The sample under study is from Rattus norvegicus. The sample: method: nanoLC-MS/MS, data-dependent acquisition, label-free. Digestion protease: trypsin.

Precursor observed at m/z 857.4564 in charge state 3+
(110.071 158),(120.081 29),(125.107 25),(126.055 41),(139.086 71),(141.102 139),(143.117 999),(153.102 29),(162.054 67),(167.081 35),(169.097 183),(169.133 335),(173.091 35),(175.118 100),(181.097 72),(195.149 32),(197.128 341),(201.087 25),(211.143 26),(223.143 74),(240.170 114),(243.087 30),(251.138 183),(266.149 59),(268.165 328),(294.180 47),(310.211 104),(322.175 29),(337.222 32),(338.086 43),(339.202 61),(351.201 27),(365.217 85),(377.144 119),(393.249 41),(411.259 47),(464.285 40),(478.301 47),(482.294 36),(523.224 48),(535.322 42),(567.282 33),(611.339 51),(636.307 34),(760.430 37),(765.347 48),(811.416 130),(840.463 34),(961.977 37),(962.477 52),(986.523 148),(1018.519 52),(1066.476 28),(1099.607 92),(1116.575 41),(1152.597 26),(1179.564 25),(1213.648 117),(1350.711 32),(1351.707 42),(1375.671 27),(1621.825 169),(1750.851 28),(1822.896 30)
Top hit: [Carbamidomethyl]-LPAPVLTAEPSSHNLEPGSTVQLR
Confidence in the match: 0.65
Other possibilities: none close
Neutral mass: 2569.347 Da
Peak identities:
(110.071 158) "Imm-H",(120.081 29) "none",(125.107 25) "none",(126.055 41) "none",(139.086 71) "none",(141.102 139) "internal PA-CO",(143.117 999) "a1",(153.102 29) "none",(162.054 67) "none",(167.081 35) "none",(169.097 183) "internal PA",(169.133 335) "internal PV-CO",(173.091 35) "internal TA",(175.118 100) "y1",(181.097 72) "none",(195.149 32) "none",(197.128 341) "internal PV",(201.087 25) "internal AE",(211.143 26) "none",(223.143 74) "none",(240.170 114) "a2",(243.087 30) "none",(251.138 183) "none",(266.149 59) "internal PAP",(268.165 328) "b2",(294.180 47) "none",(310.211 104) "internal PVL",(322.175 29) "none",(337.222 32) "none",(338.086 43) "none",(339.202 61) "b3",(351.201 27) "none",(365.217 85) "internal PAPV",(377.144 119) "none",(393.249 41) "none",(411.259 47) "internal PVLT",(464.285 40) "none",(478.301 47) "internal PAPVL",(482.294 36) "internal PVLTA",(523.224 48) "internal PSSHN",(535.322 42) "b5",(567.282 33) "none",(611.339 51) "internal PVLTAE",(636.307 34) "internal PSSHNL",(760.430 37) "y7",(765.347 48) "none",(811.416 130) "y15++",(840.463 34) "none",(961.977 37) "y18++",(962.477 52) "y18++ 13C",(986.523 148) "y9",(1018.519 52) "y19++",(1066.476 28) "none",(1099.607 92) "y10",(1116.575 41) "y21++",(1152.597 26) "none",(1179.564 25) "none",(1213.648 117) "y11",(1350.711 32) "y12",(1351.707 42) "y12 13C",(1375.671 27) "none",(1621.825 169) "y15",(1750.851 28) "y16",(1822.896 30) "none"